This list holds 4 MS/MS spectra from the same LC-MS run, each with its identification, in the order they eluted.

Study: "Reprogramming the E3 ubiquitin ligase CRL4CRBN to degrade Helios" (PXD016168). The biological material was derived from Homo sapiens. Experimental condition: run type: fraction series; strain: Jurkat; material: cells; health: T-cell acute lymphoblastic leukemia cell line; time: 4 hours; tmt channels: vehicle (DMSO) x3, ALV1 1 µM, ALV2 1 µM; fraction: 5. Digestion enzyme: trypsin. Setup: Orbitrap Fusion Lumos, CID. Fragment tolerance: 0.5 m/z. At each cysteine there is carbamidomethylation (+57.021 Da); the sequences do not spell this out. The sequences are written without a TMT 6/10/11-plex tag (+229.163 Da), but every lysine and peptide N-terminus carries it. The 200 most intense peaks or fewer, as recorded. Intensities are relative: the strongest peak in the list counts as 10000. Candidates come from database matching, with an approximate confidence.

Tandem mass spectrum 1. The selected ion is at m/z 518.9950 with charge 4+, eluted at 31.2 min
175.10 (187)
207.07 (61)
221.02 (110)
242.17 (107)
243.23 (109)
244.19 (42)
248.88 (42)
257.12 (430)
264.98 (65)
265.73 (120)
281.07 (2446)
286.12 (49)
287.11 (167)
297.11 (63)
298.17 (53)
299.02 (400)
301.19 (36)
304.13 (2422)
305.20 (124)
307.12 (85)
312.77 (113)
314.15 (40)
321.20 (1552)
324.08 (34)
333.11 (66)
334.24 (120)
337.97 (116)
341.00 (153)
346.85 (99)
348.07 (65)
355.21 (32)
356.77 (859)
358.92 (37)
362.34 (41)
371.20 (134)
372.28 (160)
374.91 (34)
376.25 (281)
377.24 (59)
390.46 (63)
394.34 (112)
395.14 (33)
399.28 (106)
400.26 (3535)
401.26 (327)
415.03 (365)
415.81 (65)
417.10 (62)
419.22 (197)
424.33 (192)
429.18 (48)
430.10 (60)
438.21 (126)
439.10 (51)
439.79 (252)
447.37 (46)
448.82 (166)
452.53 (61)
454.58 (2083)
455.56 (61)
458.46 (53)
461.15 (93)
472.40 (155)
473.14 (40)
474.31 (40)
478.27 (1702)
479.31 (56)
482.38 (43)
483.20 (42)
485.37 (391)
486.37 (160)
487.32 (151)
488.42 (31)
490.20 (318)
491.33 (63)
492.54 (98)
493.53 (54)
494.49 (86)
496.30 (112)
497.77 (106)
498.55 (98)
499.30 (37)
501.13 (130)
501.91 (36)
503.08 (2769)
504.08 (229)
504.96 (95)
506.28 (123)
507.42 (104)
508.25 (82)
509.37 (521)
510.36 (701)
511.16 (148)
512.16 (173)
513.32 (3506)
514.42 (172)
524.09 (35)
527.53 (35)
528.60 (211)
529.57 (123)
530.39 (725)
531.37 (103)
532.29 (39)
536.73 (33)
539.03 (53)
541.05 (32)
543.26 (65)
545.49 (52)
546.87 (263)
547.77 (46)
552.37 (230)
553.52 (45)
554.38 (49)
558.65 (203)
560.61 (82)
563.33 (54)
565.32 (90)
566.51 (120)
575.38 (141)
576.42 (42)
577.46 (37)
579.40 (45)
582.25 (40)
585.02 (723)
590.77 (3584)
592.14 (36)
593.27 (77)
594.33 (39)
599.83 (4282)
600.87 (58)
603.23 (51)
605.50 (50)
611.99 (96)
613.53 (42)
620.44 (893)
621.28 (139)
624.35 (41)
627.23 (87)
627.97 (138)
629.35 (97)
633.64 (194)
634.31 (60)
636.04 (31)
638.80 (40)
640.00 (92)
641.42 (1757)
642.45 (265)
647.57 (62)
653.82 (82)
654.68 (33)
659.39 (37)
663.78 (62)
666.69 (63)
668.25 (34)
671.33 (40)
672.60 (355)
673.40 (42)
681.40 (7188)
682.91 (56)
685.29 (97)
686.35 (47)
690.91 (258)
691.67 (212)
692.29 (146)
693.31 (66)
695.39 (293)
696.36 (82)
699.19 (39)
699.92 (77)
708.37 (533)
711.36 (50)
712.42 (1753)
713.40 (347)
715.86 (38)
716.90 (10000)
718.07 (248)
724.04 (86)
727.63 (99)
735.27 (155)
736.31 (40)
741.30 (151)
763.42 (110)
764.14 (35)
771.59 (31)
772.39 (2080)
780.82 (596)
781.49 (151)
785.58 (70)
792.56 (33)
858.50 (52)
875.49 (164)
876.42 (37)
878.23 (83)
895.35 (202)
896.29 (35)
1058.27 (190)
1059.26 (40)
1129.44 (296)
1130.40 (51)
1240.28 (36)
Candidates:
* GLLQAYCCHNHADER - 99%
Calculated mass: 2071.9519 Da | Error: -0.5 ppm | Bond coverage: 8 of 14 | Neutral mass: 2071.951 Da
Assignments: 716.90 -> y11(2+) | 681.40 -> y10(2+) | 599.83 -> y9(2+) | 590.77 -> b13(3+) or y9-18(2+) | 400.26 -> b2 | 513.32 -> b3 | 304.13 -> y2 | 454.58 -> y10(3+) | 641.42 -> b4 | 712.42 -> b5 | 478.27 -> y11(3+) | 321.20 -> b4(2+) | 356.77 -> b5(2+) | 780.82 -> y12(2+) | 509.37 -> b7-18(2+) | 485.37 -> a3 | 713.40 -> b5 isotope | 401.26 -> b2 isotope | 490.20 -> y4 | 695.39 -> b5-17 | 642.45 -> b4 isotope | 439.79 -> y7(2+) | 514.42 -> b3 isotope | 696.36 -> b5-17 isotope | 491.33 -> y4 isotope

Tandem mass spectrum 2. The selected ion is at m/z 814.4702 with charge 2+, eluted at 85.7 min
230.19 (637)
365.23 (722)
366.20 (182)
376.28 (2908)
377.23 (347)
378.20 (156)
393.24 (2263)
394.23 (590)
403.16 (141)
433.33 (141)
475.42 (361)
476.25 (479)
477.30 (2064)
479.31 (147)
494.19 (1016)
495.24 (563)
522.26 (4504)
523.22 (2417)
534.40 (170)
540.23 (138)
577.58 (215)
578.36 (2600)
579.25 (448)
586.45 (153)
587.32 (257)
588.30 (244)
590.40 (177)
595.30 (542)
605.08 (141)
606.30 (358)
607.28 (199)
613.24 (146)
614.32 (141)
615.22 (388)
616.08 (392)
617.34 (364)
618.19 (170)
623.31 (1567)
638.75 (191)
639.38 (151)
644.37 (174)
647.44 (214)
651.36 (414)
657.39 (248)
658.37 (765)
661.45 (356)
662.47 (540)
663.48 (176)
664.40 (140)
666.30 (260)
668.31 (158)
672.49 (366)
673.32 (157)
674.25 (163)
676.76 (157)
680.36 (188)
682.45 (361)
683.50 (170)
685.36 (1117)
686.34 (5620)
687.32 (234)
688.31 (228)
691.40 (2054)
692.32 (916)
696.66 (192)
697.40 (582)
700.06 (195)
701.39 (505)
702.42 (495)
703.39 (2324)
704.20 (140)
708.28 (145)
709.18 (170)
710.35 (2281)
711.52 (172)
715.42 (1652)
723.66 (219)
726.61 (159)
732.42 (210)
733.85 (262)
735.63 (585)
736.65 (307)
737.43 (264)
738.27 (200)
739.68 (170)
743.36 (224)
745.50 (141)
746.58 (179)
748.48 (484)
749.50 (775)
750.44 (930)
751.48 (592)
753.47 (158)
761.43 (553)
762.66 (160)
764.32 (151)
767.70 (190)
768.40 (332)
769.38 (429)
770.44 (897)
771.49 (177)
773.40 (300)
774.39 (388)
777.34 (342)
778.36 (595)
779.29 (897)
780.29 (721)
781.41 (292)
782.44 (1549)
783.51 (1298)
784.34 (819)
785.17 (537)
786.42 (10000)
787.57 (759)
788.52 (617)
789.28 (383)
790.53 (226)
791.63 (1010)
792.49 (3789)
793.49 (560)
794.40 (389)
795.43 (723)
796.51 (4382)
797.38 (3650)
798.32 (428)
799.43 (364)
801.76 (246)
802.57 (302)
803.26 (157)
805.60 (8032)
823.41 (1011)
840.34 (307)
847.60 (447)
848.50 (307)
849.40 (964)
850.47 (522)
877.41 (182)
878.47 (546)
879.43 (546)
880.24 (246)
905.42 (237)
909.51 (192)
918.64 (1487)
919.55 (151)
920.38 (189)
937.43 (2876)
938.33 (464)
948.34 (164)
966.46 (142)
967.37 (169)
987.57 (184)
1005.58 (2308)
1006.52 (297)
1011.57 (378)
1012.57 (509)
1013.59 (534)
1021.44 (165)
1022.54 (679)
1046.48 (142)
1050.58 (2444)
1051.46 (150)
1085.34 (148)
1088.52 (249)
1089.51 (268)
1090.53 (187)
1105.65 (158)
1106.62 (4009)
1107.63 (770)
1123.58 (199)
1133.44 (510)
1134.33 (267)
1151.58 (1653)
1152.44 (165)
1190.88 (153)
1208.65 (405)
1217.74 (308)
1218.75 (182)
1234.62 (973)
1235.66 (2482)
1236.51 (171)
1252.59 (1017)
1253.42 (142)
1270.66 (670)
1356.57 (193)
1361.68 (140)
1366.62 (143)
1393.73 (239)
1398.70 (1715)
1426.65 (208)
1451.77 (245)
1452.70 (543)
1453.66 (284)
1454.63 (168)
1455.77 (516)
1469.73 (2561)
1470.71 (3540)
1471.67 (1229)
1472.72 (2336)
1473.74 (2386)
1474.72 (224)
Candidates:
* YETSLNLTTK - 99%
Calculated mass: 1626.9234 Da | Error: +1.5 ppm | Bond coverage: 9 of 9 | Neutral mass: 1626.926 Da
Assignments: 522.26 -> b2 | 1106.62 -> y8 | 376.28 -> y1 | 937.43 -> b6 | 578.36 -> y3 | 1235.66 -> y9 | 1050.58 -> b7 | 1005.58 -> y7 | 710.35 -> b4 | 393.24 -> b1 | 477.30 -> y2 | 691.40 -> y4 | 1151.58 -> b8 | 623.31 -> b3 | 918.64 -> y6 | 1252.59 -> b9 | 494.19 -> a2 | 823.41 -> b5 | 1234.62 -> b9-18 | 1107.63 -> y8 isotope | 795.43 -> a5 | 365.23 -> a1 | 1022.54 -> a7 | 394.23 -> b1 isotope | 595.30 -> a3 | 938.33 -> b6 isotope | 579.25 -> y3 isotope | 377.23 -> y1 isotope | 1217.74 -> y9-18 | 1006.52 -> y7 isotope | 1218.75 -> y9-18 isotope | 711.52 -> b4 isotope | 1236.51 -> y9 isotope | 1152.44 -> b8 isotope | 1051.46 -> b7 isotope | 1253.42 -> b9 isotope

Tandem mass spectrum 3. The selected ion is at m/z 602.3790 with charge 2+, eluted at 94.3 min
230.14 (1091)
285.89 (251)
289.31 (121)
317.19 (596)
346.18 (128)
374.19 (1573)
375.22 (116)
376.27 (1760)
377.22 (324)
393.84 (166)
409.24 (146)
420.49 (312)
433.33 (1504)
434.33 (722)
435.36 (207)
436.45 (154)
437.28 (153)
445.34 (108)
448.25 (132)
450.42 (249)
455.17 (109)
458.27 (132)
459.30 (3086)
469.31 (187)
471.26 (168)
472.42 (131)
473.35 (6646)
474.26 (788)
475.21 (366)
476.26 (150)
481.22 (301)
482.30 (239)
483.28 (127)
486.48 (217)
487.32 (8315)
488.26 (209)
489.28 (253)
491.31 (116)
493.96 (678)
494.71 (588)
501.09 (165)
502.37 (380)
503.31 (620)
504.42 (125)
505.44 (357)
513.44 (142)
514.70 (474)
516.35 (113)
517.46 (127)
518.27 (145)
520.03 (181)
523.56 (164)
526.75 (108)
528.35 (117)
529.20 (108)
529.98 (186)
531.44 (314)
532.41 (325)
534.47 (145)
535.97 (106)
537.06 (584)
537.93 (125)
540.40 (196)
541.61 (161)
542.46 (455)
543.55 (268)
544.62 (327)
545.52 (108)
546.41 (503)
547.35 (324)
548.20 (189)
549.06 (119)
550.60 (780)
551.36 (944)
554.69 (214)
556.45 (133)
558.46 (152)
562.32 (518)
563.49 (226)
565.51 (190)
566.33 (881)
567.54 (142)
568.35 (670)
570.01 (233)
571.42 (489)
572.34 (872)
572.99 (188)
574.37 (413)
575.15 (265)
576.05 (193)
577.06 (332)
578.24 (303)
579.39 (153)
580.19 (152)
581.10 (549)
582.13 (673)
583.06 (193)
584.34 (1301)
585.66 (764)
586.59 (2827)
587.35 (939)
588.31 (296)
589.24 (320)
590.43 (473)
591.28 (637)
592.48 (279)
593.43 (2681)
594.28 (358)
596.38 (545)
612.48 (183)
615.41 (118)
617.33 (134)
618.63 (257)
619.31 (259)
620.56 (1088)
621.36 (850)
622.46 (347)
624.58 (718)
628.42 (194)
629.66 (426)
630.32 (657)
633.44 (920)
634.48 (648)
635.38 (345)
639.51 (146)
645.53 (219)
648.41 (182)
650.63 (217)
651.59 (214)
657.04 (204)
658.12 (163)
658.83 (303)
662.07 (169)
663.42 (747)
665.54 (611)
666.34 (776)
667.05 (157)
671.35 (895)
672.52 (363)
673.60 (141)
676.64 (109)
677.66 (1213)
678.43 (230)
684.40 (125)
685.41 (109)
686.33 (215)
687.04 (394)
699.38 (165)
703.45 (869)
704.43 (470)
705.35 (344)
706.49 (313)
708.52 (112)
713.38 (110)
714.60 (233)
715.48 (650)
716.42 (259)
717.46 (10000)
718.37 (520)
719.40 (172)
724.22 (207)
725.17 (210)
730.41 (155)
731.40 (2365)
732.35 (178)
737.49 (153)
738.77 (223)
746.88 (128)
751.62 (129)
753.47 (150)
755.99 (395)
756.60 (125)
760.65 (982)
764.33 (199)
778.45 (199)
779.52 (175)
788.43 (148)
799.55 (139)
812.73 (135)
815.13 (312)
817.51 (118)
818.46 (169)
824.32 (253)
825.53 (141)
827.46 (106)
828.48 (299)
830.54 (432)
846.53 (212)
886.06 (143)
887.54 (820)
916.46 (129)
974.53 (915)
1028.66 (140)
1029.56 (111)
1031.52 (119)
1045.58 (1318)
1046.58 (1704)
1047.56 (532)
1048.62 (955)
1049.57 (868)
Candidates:
* SGLPFPK - 99%
Calculated mass: 1202.7429 Da | Error: +0.5 ppm | Bond coverage: 6 of 6 | Neutral mass: 1202.743 Da
Assignments: 717.46 -> y4 | 487.32 -> b3 | 473.35 -> y2 | 459.30 -> a3 | 593.43 -> precursor-18(2+) | 731.40 -> b5 | 376.27 -> y1 | 374.19 -> b2 | 584.34 -> b4 | 620.56 -> y3 | 566.33 -> b4-18 | 703.45 -> a5 | 887.54 -> y6 | 474.26 -> y2 isotope | 317.19 -> b1 | 718.37 -> y4 isotope | 830.54 -> y5 | 377.22 -> y1 isotope | 828.48 -> b6 | 488.26 -> b3 isotope | 732.35 -> b5 isotope | 375.22 -> b2 isotope

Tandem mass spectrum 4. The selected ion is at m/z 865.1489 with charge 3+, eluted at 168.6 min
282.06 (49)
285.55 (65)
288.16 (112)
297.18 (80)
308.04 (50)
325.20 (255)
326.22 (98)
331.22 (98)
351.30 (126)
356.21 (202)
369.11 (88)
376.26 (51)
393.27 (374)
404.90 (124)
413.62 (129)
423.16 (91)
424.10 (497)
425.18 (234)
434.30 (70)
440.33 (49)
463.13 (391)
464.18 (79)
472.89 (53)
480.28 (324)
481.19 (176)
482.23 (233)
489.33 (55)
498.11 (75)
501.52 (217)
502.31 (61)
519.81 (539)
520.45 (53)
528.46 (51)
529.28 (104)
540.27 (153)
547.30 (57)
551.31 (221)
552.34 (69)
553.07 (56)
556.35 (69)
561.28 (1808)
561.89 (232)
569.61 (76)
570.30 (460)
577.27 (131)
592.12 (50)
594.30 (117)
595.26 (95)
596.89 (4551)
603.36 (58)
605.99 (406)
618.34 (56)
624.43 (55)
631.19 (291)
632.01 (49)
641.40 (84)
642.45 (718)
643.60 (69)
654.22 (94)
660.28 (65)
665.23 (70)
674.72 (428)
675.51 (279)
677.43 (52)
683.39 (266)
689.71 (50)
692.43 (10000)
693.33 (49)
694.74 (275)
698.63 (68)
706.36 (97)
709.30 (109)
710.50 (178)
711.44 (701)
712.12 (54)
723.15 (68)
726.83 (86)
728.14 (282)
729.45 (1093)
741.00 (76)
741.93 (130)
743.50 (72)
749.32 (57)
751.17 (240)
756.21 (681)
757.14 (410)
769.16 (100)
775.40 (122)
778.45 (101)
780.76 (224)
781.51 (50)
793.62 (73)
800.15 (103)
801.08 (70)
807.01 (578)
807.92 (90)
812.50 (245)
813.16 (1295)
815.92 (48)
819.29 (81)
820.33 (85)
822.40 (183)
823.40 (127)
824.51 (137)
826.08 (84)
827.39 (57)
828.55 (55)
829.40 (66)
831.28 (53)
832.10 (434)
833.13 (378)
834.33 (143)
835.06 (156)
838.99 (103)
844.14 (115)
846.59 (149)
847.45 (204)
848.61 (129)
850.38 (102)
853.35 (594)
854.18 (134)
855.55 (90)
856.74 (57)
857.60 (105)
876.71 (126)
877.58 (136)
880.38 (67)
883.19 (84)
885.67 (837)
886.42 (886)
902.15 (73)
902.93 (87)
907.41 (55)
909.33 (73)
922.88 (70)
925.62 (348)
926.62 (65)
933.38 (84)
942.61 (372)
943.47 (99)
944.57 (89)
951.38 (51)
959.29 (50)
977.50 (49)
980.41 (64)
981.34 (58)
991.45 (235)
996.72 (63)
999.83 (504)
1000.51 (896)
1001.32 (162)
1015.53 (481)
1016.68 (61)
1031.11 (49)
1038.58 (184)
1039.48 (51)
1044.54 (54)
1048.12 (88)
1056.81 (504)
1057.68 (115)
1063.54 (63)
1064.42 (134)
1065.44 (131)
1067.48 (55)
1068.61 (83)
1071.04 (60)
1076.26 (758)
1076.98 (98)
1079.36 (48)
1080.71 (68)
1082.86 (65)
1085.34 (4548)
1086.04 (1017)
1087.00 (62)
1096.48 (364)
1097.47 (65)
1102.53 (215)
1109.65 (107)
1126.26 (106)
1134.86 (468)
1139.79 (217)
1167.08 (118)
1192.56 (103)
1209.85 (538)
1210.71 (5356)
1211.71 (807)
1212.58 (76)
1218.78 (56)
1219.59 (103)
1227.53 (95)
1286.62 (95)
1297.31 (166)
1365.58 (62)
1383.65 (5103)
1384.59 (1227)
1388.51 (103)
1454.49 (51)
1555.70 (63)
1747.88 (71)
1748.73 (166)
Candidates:
* TPTISPVITAPPSSPVLDTSDIR - 90%
Calculated mass: 2592.4213 Da | Error: +1.4 ppm | Bond coverage: 7 of 22 | Neutral mass: 2592.425 Da
Assignments: 692.43 -> y13(2+) | 1210.71 -> b10 | 1383.65 -> y13 | 1384.59 -> y13 isotope | 729.45 -> b5 | 1211.71 -> b10 isotope | 642.45 -> b4 | 711.44 -> b5-18 | 1015.53 -> y9 | 925.62 -> b7 | 728.14 -> y14(2+) | 683.39 -> y13-18(2+) | 1139.79 -> b9 | 1102.53 -> y10 | 643.60 -> b4 isotope | 926.62 -> b7 isotope | 1016.68 -> y9 isotope